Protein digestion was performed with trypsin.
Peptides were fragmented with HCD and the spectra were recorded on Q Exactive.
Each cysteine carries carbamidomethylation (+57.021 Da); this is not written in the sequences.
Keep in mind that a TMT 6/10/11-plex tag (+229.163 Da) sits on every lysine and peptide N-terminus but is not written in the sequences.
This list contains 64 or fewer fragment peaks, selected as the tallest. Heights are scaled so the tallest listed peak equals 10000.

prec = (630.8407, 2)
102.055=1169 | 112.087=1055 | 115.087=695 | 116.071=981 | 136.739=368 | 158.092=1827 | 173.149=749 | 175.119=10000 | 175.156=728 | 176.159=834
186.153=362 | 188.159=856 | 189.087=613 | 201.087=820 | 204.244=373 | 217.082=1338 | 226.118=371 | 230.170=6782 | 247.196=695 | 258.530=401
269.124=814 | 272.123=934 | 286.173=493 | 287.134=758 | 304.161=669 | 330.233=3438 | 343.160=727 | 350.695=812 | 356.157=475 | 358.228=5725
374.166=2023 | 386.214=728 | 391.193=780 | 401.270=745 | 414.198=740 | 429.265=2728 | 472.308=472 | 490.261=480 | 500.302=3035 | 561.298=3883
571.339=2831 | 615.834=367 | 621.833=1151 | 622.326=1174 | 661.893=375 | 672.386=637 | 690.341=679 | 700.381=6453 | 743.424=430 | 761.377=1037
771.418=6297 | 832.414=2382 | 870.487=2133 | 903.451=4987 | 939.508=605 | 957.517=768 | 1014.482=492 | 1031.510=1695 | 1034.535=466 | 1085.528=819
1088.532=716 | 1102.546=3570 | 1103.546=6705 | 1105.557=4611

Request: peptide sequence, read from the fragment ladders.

Precursor at m/z 630.8407 and 2+, hence neutral mass 1259.667 Da.

y ladder as read from the C-terminus, with water plus a proton (19.018) as the base:
y1 175.119: +156.101 = R
y2 304.161: +129.042 = E
y3 391.193: +87.032 = S
y4 490.261: +99.068 = V
y5 561.298: +71.037 = A
y6 690.341: +129.043 = E
y7 761.377: +71.036 = A
y8 832.414: +71.037 = A
y9 903.451: +71.037 = A
From the final y ion to the full peptide (MH+): 357.22 = Q with the terminal +229.16

Here is the b series, read from the N-terminus and starting from a proton (1.007):
b1 358.228: +357.221 = Q with the terminal +229.16
b2 429.265: +71.037 = A
b3 500.302: +71.037 = A
b4 571.339: +71.037 = A
b5 700.381: +129.042 = E
b6 771.418: +71.037 = A
b7 870.487: +99.069 = V
b8 957.517: +87.030 = S
From: last b ion; to: whole peptide (MH+ - H2O); difference: 285.15 = a gap consistent with E + R, or V + W

The spectrum is assigned to QAAAEAVSER, calculated mass 1259.667 Da.

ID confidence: 99%
Annotated peaks:
102.055: Imm-E
112.087: Imm-R-NH3
158.092: y(1)-NH3
175.119: y(1)
189.087: int(SE-CO)
201.087: int(AE)
217.082: int(SE)
230.170: cleaved tag
272.123: int(AAE)
287.134: y(2)-NH3
304.161: y(2)
330.233: a(1)
343.160: int(AAAE)
358.228: b(1)
374.166: y(3)-NH3
391.193: y(3)
401.270: a(2)
429.265: b(2)
472.308: a(3)
490.261: y(4)
500.302: b(3)
561.298: y(5)
571.339: b(4)
621.833: prec-H2O++
622.326: prec-NH3++
672.386: a(5)
690.341: y(6)
700.381: b(5)
743.424: a(6)
761.377: y(7)
771.418: b(6)
832.414: y(8)
870.487: b(7)
903.451: y(9)
939.508: b(8)-H2O
957.517: b(8)